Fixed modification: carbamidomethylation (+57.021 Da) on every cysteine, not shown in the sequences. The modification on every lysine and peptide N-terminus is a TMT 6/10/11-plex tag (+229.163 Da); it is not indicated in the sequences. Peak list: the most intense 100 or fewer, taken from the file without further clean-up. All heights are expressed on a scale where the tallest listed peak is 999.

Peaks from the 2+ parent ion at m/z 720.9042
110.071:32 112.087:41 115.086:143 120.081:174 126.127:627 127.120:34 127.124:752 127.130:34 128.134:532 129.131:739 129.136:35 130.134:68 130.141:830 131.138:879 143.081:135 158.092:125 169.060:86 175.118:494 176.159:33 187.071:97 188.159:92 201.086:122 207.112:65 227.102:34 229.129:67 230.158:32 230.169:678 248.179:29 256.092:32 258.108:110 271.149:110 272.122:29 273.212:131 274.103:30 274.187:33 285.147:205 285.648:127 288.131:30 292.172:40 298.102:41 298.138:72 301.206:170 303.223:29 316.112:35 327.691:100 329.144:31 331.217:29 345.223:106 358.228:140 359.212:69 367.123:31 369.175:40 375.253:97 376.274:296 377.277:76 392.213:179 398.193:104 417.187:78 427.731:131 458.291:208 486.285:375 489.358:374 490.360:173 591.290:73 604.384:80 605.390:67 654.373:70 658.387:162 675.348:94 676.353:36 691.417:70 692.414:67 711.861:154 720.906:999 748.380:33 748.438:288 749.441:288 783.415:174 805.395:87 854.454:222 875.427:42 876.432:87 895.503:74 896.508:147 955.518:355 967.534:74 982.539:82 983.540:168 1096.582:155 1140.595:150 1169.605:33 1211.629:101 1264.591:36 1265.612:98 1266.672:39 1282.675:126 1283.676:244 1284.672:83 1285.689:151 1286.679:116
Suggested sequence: AGQPAEALEVAR
Confidence: almost certain
Close rivals: none
Chemical formula: C59[13C]4H106N17[15N]O20
Intensity explained: 59%
Cleavages seen: 9 of 11
Protein match: Uncharacterized protein (CHLRE_16g678808v5, A0A2K3CU23)
Protein positions: 263-274
Protein's organism: Chlamydomonas reinhardtii
Precursor neutral mass: 1439.794 Da
Peak assignments: 720.906: p^2, 131.138: reporter, 130.141: reporter, 127.124: reporter, 129.131: reporter, 230.169: cleaved tag, 126.127: reporter, 128.134: reporter, 175.118: y1, 486.285: b3, 955.518: y9, 854.454: b7, 458.291: a3, 783.415: b6, 301.206: b1, 658.387: y6, 1096.582: b9, 1140.595: y11, 358.228: b2, 273.212: a1, 158.092: y1-NH3, 345.223: y3, 967.534: b8, 298.138: internal-PAE, 654.373: b5, 130.134: reporter, 229.129: y2-NH3, 112.087: immonium R-NH3, 369.175: internal-PAEA, 1266.672: b11, 129.136: reporter, 127.130: reporter, 127.120: reporter, 272.122: internal-AEA

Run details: Sample source (organism): Chlamydomonas reinhardtii. Experimental condition: method: TMT 6-plex, Q Exactive Plus. Digestion of the proteins employed trypsin. The data were collected using HCD fragmentation.